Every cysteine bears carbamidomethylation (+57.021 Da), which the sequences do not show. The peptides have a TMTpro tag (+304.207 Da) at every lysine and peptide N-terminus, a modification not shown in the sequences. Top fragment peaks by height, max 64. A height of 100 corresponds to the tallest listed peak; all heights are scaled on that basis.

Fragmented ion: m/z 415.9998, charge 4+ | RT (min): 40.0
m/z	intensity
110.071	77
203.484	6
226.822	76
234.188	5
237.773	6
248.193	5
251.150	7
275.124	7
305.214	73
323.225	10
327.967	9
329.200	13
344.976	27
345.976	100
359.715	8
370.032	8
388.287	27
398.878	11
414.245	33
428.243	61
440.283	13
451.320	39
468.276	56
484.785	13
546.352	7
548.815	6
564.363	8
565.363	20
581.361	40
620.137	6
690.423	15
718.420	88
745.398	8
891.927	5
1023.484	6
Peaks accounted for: 451.320 -> y1 | 565.363 -> y2 | 468.276 -> b1 | 581.361 -> b2 | 718.420 -> b3 | 359.715 -> b3++ | 428.243 -> b4++ | 484.785 -> b5++ | 548.815 -> b6++ | 440.283 -> a1 | 690.423 -> a3 | 251.150 -> internal-IH | 275.124 -> internal-HH | 110.071 -> imm. H | 305.214 -> intact tag
Hits:
* YIHHLQNK (prob. 99%)
Mods: only the fixed ones
Theoretical neutral mass: 1659.9706 Da
Mass error: -0.3 ppm
Explained intensity: 58%
Bonds covered: 7 of 7
Source protein: Glycine dehydrogenase (decarboxylating) (gcvP, Q6MPZ6)
Position in protein: 488-495
Precursor neutral mass: 1659.970 Da
Order taken from the database: none

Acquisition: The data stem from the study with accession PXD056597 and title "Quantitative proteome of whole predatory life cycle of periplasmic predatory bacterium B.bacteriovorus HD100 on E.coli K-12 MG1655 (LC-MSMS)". The sample analysed here came from Bdellovibrio bacteriovorus HD100. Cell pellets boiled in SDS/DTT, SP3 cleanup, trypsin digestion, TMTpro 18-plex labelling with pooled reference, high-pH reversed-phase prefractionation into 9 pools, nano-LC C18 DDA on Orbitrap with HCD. Experimental condition: strain: HD100 and K-12 MG1655; material: cell pellet; genotype: wild type; medium: Ca/HEPES buffer. The protease here was trypsin. MS used: Orbitrap Fusion Lumos.